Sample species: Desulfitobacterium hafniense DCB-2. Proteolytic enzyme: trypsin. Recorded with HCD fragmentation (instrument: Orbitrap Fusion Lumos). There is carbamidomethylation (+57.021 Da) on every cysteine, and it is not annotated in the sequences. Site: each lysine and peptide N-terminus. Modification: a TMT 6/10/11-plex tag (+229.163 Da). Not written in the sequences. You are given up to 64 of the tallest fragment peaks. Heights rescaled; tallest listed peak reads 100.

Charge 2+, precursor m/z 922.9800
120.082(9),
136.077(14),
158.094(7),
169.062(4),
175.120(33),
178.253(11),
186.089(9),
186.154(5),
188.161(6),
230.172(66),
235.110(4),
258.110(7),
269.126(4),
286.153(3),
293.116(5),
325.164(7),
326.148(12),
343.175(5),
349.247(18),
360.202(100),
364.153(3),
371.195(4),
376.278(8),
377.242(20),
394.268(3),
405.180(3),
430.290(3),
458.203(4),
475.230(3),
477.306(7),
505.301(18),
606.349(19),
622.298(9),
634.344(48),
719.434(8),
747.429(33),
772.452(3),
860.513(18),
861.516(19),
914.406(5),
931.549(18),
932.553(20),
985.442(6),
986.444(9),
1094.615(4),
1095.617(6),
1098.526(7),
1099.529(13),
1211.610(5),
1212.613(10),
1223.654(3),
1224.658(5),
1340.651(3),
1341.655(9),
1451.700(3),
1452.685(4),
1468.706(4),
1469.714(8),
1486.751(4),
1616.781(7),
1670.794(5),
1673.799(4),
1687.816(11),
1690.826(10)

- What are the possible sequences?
  1. FQEILAYEFDGQR | 99%

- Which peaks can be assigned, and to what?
  175.120	y1
360.202	y3
475.230	y4
622.298	y5
914.406	y7
985.442	y8
1098.526	y9
1211.610	y10
1340.651	y11
1468.706	y12
377.242	b1
505.301	b2
634.344	b3
747.429	b4
860.513	b5
931.549	b6
1094.615	b7
1223.654	b8
158.094	y1-17
286.153	y2-17
343.175	y3-17
458.203	y4-17
1451.700	y12-17
349.247	a1
477.306	a2
606.349	a3
719.434	a4
186.089	internal GQ
235.110	internal AY
258.110	internal QE
293.116	internal YE
364.153	internal AYE
371.195	internal QEI
120.082	Imm-F
136.077	Imm-Y
230.172	tag ion
861.516	b5+i
932.553	b6+i

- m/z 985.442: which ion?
  m/z 985.442: y8, the last 8 residues (AYEFDGQR), charge 1+.